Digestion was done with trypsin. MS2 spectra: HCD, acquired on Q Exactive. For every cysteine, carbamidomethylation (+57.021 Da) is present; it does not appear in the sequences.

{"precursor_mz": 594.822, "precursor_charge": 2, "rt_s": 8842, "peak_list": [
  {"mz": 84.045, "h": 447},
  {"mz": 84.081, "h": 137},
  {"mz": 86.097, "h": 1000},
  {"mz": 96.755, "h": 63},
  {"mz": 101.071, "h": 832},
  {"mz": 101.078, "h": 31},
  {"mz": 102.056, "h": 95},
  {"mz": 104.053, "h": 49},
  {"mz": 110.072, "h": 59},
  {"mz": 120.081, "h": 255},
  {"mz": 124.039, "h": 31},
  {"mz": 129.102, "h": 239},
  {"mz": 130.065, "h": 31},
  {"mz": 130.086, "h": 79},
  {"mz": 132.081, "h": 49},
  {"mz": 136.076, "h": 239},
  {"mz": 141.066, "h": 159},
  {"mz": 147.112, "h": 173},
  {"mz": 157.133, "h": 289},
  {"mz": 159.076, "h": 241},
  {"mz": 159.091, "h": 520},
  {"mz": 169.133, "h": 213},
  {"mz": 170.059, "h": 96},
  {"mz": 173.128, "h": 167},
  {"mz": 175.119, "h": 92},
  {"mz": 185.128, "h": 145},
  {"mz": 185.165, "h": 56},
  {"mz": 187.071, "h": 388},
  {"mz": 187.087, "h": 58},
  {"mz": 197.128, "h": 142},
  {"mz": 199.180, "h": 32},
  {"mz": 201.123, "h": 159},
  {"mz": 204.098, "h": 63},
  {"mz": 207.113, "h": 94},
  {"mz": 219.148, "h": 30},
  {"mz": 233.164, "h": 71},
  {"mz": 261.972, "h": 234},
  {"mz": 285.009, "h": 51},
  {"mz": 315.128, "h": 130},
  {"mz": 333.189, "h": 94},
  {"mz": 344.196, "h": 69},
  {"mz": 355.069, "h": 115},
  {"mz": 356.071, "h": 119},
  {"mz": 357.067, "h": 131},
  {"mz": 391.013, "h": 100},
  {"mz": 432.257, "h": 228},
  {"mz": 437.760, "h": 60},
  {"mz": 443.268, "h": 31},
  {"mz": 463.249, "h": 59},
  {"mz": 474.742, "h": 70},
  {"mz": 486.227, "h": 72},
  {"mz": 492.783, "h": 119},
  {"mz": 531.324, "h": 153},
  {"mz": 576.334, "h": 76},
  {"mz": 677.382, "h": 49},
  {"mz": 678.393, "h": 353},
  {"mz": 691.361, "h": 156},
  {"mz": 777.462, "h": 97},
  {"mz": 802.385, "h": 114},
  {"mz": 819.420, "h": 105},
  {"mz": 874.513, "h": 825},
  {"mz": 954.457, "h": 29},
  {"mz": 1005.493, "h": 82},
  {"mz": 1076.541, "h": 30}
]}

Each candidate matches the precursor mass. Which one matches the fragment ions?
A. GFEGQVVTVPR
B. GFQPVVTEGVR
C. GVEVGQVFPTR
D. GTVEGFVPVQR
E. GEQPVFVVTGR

Chosen: E (GEQPVFVVTGR).

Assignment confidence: confident, 99%
Labelled peaks:
m/z 84.05: E-H2O immonium
m/z 101.07: Q immonium
m/z 102.06: E immonium
m/z 120.08: F immonium
m/z 159.08: a2+
m/z 175.12: y1+
m/z 187.07: b2+
m/z 315.13: b3+
m/z 333.19: y3+
m/z 344.20: internal PVF
m/z 432.26: y4+
m/z 437.76: y8++
m/z 443.27: internal PVFV
m/z 492.78: y9-H2O++
m/z 531.32: y5+
m/z 678.39: y6+
m/z 777.46: y7+
m/z 874.51: y8+
Another precursor seems to contribute: IAWQDISQTK (2+, m/z 595.31): y1+ 147.11, b2+ 185.13, y4+ 463.25, y5+ 576.33, y6+ 691.36, y7+ 819.42, y8+ 1005.49, y9+ 1076.54